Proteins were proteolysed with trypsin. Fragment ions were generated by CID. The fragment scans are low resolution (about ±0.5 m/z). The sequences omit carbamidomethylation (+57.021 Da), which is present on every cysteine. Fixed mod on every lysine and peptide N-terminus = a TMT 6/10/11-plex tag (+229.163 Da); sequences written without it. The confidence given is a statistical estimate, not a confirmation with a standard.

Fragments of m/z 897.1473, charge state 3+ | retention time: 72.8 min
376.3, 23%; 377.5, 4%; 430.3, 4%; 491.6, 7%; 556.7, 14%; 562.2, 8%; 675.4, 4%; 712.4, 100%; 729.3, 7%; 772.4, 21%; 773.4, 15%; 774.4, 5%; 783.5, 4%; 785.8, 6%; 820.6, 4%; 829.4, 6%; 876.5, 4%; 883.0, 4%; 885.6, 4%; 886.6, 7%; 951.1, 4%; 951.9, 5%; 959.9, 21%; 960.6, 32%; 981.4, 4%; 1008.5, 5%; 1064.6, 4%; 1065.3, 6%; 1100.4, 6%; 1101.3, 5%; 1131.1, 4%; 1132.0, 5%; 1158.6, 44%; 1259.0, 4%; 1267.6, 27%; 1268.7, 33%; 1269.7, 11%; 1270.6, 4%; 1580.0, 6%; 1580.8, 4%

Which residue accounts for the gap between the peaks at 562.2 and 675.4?
The match is leucine or isoleucine (L/I): gap 113.2, residue mass 113.1.

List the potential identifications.
AELGERPEPVDFSFNPLADK - 0.99

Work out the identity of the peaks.
| m/z | ion |
|---|---|
| 712.4 | b11++ |
| 1267.6 | y9+ |
| 376.3 | y1+ |
| 959.9 | b15++ |
| 772.4 | y5+ |
| 556.7 | b8++ |
| 562.2 | y3+ |
| 886.6 | y6+ |
| 729.3 | b5+ |
| 430.3 | b2+ |
| 675.4 | y4+ |
| 885.6 | b6+ |
| 1064.6 | b17++ |

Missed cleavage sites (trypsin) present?
No.